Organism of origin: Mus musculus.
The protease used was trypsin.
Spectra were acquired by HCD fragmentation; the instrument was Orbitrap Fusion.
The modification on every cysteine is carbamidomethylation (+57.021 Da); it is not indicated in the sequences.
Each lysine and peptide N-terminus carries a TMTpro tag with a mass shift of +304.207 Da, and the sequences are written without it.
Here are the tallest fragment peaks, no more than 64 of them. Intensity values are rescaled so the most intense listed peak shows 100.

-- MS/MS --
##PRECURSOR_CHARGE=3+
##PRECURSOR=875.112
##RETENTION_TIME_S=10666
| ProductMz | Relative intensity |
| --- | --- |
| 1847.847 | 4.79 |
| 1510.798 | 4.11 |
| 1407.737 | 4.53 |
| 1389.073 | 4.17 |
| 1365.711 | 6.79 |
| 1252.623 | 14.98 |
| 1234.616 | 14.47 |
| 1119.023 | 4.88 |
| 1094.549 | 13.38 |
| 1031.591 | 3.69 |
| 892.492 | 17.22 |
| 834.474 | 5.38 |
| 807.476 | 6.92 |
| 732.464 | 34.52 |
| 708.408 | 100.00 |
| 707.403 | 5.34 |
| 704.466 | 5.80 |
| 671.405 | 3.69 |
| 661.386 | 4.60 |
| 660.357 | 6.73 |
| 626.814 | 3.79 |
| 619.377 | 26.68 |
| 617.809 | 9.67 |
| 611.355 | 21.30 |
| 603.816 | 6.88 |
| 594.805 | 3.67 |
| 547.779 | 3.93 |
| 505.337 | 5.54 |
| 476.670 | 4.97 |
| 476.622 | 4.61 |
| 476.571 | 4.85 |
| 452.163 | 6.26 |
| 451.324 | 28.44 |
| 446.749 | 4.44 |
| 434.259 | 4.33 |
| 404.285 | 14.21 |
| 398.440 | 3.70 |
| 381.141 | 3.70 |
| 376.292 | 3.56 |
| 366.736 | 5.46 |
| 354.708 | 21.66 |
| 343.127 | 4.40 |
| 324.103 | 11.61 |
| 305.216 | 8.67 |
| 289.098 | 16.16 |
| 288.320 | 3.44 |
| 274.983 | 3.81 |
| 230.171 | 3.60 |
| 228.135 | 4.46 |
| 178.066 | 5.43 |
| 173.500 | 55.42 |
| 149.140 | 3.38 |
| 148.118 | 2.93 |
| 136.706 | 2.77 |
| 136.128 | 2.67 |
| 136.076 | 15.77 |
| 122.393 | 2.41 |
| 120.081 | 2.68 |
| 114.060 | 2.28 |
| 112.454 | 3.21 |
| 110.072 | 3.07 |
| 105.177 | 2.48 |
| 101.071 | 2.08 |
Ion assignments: {"451.324": "y1", "611.355": "y2", "708.408": "y3", "354.708": "y3++", "807.476": "y4", "404.285": "b1", "505.337": "b2", "619.377": "b3", "732.464": "b4", "892.492": "b5", "1094.549": "b7", "1252.623": "b9", "1365.711": "b10", "1234.616": "b9-H2O", "376.292": "a1", "704.466": "a4", "228.135": "NI internal", "289.098": "CQ internal", "324.103": "YC internal", "452.163": "YCQ internal", "101.071": "Imm-Q", "136.076": "Imm-Y", "305.216": "tag ion"}
Assignment: VTNICSDGTLYCQVPCK (high, 99%)
Modified residues: only the fixed ones
Elemental formula: C99[13C]14H185N25[15N]4O35S3
Explained intensity: 65%
Bond coverage: 12 of 16
Protein match: Tudor domain-containing protein 7 (Tdrd7, Q8K1H1)
Location: 646-662
Protein's organism: Mus musculus
Residues whose order the peaks leave open: S6-D7, G8-T9, Y11-Q13